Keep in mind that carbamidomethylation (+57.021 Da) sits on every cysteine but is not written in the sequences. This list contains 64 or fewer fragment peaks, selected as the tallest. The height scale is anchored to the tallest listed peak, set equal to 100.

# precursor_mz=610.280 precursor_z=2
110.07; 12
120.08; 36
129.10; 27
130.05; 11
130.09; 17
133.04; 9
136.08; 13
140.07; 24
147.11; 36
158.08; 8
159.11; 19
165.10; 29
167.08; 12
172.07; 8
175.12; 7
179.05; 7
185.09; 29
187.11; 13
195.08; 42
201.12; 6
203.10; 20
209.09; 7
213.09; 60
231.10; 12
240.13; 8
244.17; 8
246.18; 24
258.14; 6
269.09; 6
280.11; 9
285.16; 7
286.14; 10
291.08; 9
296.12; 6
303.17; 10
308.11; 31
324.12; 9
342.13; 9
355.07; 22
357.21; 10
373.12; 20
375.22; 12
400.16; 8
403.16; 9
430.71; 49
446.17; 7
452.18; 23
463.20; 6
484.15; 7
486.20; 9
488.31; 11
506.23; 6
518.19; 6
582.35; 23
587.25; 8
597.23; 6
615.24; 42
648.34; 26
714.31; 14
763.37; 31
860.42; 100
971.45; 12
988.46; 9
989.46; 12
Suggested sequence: ETEPDCLEVK, 0.99
Molecular formula: C50H82N12O21S | Monoisotopic mass: 1218.5438 Da | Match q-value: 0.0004 | Order not fixed by the main ion series: E1-T2
Peak assignments: 129.10 -> y1-H2O | 130.09 -> y1-NH3 | 133.04 -> immonium C(cam) | 147.11 -> y1 | 203.10 -> a2 | 213.09 -> b2-H2O | 231.10 -> b2 | 246.18 -> y2 | 342.13 -> b3-H2O | 357.21 -> y3-H2O | 373.12 -> int. PDC | 375.22 -> y3 | 403.16 -> int. CLE | 430.71 -> y7^2 | 486.20 -> int. PDCL | 488.31 -> y4 | 518.19 -> int. DCLE | 615.24 -> int. PDCLE | 648.34 -> y5 | 714.31 -> int. PDCLEV | 763.37 -> y6 | 860.42 -> y7 | 971.45 -> y8-H2O | 989.46 -> y8

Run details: The sample originates from Bos taurus. Proteins were digested with trypsin. Instrument = Orbitrap Exploris 480; fragmentation = HCD.